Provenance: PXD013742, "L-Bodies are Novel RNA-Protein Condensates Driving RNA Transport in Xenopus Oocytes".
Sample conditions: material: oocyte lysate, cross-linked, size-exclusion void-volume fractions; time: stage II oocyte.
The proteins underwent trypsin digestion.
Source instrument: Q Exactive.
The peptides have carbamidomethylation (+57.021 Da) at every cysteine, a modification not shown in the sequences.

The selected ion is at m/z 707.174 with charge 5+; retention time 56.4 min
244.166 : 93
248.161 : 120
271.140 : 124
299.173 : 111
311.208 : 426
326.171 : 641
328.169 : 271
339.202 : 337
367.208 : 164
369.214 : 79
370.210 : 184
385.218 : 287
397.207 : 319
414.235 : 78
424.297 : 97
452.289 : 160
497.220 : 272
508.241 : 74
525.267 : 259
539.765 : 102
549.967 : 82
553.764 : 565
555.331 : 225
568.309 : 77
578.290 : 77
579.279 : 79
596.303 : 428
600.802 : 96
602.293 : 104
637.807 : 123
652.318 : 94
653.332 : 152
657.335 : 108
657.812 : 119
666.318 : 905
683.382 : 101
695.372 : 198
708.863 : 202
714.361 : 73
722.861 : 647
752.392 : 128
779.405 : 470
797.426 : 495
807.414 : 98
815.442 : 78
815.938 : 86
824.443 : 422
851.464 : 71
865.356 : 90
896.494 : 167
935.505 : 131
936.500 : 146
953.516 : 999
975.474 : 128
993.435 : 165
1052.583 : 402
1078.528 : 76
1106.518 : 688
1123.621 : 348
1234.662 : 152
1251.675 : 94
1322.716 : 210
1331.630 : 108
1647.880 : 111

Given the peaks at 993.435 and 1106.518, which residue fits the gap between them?
That is a gap of 113.083, so it matches leucine or isoleucine (L/I) (residue mass 113.084).

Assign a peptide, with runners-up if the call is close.
1. MPFHSHQQLPAGILPMVPEVAQAVGVNQGLHTK (prob. 0.99)

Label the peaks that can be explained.
y2 = 248.161; internal AQA = 271.140; internal VAQ = 299.173; internal VPE = 326.171; internal PMV = 328.169; internal QLP = 339.202; y3-H2O = 367.208; internal QQL = 370.210; y3 = 385.218; internal PEVA = 397.207; internal PAGIL = 452.289; b8++ = 497.220; internal PEVAQ = 525.267; y16+++ = 549.967; b9++ = 553.764; internal PEVAQA = 596.303; b10++ = 602.293; b11++ = 637.807; internal PMVPEV = 653.332; b12++ = 666.318; y6 = 683.382; b13++ = 722.861; b14++ = 779.405; y7 = 797.426; y16-H2O++ = 815.442; y16-NH3++ = 815.938; y16++ = 824.443; y8 = 896.494; y9-H2O = 935.505; y9-H2O isotope = 936.500; y9 = 953.516; b8 = 993.435; y10 = 1052.583; a9 = 1078.528; b9 = 1106.518; y11 = 1123.621; y12-NH3 = 1234.662; y12 = 1251.675; y13 = 1322.716; b12 = 1331.630; y16 = 1647.880

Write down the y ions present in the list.
y2, y3, y6, y7, y8, y9, y10, y11, y12, y13 and y16.

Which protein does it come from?
Double-stranded RNA-binding protein Staufen homolog 1 (stau1.S, A0A8J1LZT1), residues 522 to 554; it is shared, with other genes numbering 1.